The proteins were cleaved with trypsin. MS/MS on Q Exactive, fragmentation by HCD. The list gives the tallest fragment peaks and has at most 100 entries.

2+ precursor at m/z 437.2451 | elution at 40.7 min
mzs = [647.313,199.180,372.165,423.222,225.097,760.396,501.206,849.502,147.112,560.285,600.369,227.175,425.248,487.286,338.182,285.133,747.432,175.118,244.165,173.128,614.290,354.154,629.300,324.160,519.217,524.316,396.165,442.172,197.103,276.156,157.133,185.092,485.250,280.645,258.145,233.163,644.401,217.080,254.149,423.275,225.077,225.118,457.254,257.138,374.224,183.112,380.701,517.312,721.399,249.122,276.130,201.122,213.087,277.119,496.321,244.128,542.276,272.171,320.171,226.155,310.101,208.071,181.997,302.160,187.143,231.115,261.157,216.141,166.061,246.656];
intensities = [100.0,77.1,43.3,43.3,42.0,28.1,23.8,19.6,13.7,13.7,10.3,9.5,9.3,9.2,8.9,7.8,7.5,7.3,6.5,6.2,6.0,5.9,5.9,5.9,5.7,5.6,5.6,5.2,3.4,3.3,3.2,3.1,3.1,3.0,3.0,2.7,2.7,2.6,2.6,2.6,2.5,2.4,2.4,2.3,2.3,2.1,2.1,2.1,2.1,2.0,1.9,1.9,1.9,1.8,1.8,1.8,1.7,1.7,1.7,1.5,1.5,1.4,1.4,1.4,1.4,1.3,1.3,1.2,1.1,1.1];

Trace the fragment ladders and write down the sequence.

The neutral mass of the precursor (m/z 437.2451, 2+) is 872.476 Da.

y ladder, starting at 19.018 for water plus a proton, read from the C-terminus:
y1 147.112: +128.094 = K
y2 276.156: +129.044 = E
y3 423.222: +147.066 = F
y4 560.285: +137.063 = H
y5 647.313: +87.028 = S
y6 760.396: +113.083 = L/I
Delta (MH+ - last y): 113.09 = L/I

We match the spectrum to LISHFEK, calculated mass 872.476 Da. The mass differences alone cannot distinguish L from I.

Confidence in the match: 99%
Labelled peaks: {"147.112": "y1", "173.128": "IS-28 internal", "183.112": "IS-18 internal", "197.103": "SH-28 internal", "199.180": "a2", "201.122": "IS internal", "225.097": "SH internal", "227.175": "b2", "249.122": "FE-28 internal", "257.138": "HF-28 internal", "258.145": "y2-18", "276.156": "y2", "277.119": "FE internal", "280.645": "y4^2", "285.133": "HF internal", "320.171": "ISH-18 internal", "324.160": "y5^2", "338.182": "ISH internal", "354.154": "SHF-18 internal", "372.165": "SHF internal", "380.701": "y6^2", "423.222": "y3", "485.250": "ISHF internal", "501.206": "SHFE internal", "542.276": "y4-18", "560.285": "y4", "629.300": "y5-18", "647.313": "y5", "760.396": "y6"}